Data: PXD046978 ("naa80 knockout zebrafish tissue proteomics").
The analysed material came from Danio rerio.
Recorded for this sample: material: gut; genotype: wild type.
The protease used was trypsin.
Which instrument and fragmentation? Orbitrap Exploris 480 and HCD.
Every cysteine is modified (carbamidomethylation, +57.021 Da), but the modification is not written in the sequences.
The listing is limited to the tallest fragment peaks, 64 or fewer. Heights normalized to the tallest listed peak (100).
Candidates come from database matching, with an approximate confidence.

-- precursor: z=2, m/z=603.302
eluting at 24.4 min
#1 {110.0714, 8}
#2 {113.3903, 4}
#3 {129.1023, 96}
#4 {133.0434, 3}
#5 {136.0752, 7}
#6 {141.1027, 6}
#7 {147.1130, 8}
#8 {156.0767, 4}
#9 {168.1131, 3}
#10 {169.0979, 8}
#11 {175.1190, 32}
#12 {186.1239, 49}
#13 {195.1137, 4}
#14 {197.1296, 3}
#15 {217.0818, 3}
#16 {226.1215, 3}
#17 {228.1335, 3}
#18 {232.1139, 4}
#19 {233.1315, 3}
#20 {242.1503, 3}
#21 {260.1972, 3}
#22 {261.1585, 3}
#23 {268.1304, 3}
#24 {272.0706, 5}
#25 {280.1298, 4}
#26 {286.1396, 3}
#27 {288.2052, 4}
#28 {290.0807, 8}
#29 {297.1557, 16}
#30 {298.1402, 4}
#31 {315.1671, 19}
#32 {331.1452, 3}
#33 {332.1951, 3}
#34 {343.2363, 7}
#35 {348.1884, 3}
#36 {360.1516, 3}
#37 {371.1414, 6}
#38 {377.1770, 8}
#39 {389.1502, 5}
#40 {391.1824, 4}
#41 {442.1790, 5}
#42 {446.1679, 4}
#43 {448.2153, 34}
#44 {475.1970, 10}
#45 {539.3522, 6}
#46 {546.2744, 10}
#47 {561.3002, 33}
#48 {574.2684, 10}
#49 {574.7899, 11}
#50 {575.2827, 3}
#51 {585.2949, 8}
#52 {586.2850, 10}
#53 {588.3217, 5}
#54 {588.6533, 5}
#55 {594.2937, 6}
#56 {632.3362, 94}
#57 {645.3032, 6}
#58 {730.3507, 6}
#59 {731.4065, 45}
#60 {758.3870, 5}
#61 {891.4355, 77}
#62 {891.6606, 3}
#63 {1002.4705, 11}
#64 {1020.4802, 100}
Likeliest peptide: GKECVAIASDR
Confidence: 99%
Mods: only the fixed ones | Molecular formula: C48H84N16O18S | Intensity explained: 71% | Cleavages seen: 9 of 10 | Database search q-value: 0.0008 | From protein: Proteasome subunit beta (psmb3, Q7ZUJ8) | Species: Danio rerio | Neutral mass: 1204.589 Da
Fragment ions:
1020.48	y9
632.34	y6
891.44	y8
186.12	b2
731.41	y7
448.22	y4
561.30	y5
175.12	y1
315.17	b3
297.16	b3-H2O
574.79	y10(2+)
1002.47	y9-H2O
574.27	b5
546.27	a5
475.20	b4
290.08	int. EC
169.10	b2-NH3
377.18	y3
645.30	b6
371.14	int. ECV-H2O
594.29	precursor-H2O(2+)
389.15	int. ECV
758.39	b7
272.07	int. EC-H2O
298.14	b3-NH3
360.15	y3-NH3
133.04	Imm-C(cam)
331.15	int. CVA
168.11	b2-H2O